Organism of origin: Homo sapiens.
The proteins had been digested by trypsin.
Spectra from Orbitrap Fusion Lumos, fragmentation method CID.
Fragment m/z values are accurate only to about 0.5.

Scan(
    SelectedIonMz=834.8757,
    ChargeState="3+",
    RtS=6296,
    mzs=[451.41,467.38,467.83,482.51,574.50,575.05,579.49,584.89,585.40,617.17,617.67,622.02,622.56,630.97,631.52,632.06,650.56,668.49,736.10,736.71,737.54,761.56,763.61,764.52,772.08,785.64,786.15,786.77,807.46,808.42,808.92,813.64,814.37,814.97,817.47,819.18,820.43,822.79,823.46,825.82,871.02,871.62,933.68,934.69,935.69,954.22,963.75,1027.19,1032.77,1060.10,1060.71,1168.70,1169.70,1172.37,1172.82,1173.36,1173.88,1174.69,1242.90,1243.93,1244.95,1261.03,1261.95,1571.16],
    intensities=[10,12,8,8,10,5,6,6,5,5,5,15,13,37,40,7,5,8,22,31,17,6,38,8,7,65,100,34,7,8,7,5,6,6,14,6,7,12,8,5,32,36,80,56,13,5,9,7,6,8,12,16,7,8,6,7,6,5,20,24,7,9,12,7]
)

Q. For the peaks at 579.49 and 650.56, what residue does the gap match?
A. For a gap of 71.07, the match is alanine (A), with residue mass 71.04.

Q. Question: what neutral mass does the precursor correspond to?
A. Applying (m/z − 1.00728) × 3 yields 2501.605 Da.

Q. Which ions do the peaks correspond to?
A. y1 = 451.41 | y2 = 579.49 | y3 = 650.56 | y6 = 933.68 | y6^2 = 467.38 | y7 = 1032.77 | y9 = 1242.90 | y9^2 = 622.02 | b3 = 963.75 | b3^2 = 482.51 | b4 = 1060.71 | b5^2 = 574.50 | b6 = 1261.03 | b6^2 = 630.97 | b8^2 = 736.10 | b9^2 = 785.64 | y12-H2O^2 = 761.56 | b6-NH3 = 1243.93 | a2 = 822.79 | y6 13C = 934.69 | b6-NH3 13C = 1244.95

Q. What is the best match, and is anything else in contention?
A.
#1 [+304.2071]-LK[+304.2071]LPSIPLVPVSAQK[+304.2071] 99%

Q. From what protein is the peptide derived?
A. Mitochondrial import receptor subunit TOM34 (TOMM34, Q15785), residues 142 to 156.

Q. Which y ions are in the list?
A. y1, y2, y3, y6, y7 and y9.

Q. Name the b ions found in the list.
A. b3, b4, b5, b6, b8 and b9.